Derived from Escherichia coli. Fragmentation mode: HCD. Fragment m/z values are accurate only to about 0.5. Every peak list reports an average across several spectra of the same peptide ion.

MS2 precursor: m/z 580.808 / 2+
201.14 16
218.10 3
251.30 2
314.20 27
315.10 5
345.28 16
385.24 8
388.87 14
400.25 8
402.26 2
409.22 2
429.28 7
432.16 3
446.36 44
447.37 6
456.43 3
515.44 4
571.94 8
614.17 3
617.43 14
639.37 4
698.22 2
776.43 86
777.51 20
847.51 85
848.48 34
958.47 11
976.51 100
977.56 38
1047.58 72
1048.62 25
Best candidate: IAEAC(cam)GITGIR
Probability: 0.99
Protein match: Pyruvate dehydrogenase [ubiquinone] (poxB, P07003) | Position in protein: 490-500 | Protein's organism: Escherichia coli | Residues the ladder does not order: C5-I7, G9-R11
Peaks accounted for:
201.14 16 none
218.10 3 none
251.30 2 none
314.20 27 b3
315.10 5 none
345.28 16 y3
385.24 8 b4
388.87 14 y7^2+
400.25 8 none
402.26 2 none
409.22 2 none
429.28 7 y4-17
432.16 3 none
446.36 44 y4
447.37 6 y4 iso1
456.43 3 none
515.44 4 y10-18^2+
571.94 8 precursor-18^2+
614.17 3 none
617.43 14 none
639.37 4 none
698.22 2 none
776.43 86 y7
777.51 20 y7 iso1
847.51 85 y8
848.48 34 y8 iso1
958.47 11 y9-18
976.51 100 y9
977.56 38 y9 iso1
1047.58 72 y10
1048.62 25 y10 iso1